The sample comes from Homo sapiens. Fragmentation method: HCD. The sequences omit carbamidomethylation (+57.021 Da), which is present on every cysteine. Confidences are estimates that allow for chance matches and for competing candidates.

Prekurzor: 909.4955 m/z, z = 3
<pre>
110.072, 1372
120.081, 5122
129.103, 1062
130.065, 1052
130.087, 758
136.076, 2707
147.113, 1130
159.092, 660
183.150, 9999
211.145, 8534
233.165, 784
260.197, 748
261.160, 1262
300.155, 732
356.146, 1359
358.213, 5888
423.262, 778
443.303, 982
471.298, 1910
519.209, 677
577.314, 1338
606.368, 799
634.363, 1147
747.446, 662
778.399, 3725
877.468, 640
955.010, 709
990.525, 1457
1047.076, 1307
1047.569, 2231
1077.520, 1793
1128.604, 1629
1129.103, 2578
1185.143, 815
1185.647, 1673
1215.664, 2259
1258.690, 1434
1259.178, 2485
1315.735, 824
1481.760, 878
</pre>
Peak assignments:
Imm-H: 110.072
Imm-F: 120.081
y1-H2O: 129.103
y1-NH3: 130.087
Imm-Y: 136.076
y1: 147.113
a2: 183.150
b2: 211.145
LF-CO internal: 233.165
y2: 260.197
LF internal: 261.160
PEE internal: 356.146
b3: 358.213
y3: 423.262
a4: 443.303
b4: 471.298
PEEY internal: 519.209
a5: 606.368
b5: 634.363
b6: 747.446
y6: 778.399
y7: 877.468
y16++: 955.010
y17++: 990.525
y18++: 1047.076
y18++ M+1: 1047.569
y19++: 1128.604
y19++ M+1: 1129.103
y20++: 1185.143
y20++ M+1: 1185.647
y10: 1215.664
y12: 1481.760
Potential peptides:
1) PLFLYLALQSVHEPLQVPEEYLK (confidence 0.99)
Molecular formula: C131H200N28O35; Calculated monoisotopic mass: 2725.4731 Da; Matched intensity: 87%; Backbone bonds with an ion: 13 of 22; Protein: Arylsulfatase B (ARSB, P15848); Residues: 231-253; Organism: Homo sapiens; Stretches of unproven order: P1-L2, L8-V11, H12-E13, P14-Q16, P18-E20